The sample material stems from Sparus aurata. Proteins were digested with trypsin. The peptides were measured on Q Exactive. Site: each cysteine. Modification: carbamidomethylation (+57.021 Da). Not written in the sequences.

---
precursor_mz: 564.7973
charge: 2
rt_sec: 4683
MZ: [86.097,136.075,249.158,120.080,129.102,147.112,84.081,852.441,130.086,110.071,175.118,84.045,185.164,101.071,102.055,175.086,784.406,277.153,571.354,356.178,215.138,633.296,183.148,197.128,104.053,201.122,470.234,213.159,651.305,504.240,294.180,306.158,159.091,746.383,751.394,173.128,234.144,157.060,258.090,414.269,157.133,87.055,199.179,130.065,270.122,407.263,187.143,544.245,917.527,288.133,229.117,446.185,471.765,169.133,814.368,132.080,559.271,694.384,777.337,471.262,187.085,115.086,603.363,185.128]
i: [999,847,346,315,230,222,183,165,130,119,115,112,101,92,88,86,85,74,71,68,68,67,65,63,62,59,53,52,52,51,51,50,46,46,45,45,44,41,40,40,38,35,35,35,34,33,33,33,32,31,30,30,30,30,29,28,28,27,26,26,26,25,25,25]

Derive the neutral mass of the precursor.
Neutral mass: 1127.580 Da; formula: (m/z − 1.00728) × 2.

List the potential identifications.
  YLTSEQLFK [0.90]

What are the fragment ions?
- imm(L/I), 86.097
- imm(Y), 136.075
- a2, 249.158
- imm(F), 120.080
- y1-H2O, 129.102
- y1, 147.112
- imm(K-NH3), 84.081
- y7, 852.441
- y1-NH3, 130.086
- imm(E-H2O), 84.045
- imm(Q), 101.071
- imm(E), 102.055
- b2, 277.153
- int LT, 215.138
- int LT-H2O, 197.128
- y2, 294.180
- y6, 751.394
- y3, 407.263
- int LT-CO, 187.143
- int TSEQ, 446.185

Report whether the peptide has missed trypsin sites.
It has none.

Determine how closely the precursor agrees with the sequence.
The mass error is -5.5 ppm, as the calculated m/z is 564.8004.

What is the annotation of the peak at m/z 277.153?
m/z 277.153 is assigned as b2, that is, the first 2 residues (YL), charge 1+.

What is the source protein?
ARF guanine nucleotide exchange factor 1 (ARFGEF1, A0A671YJR3), residues 1630 to 1638.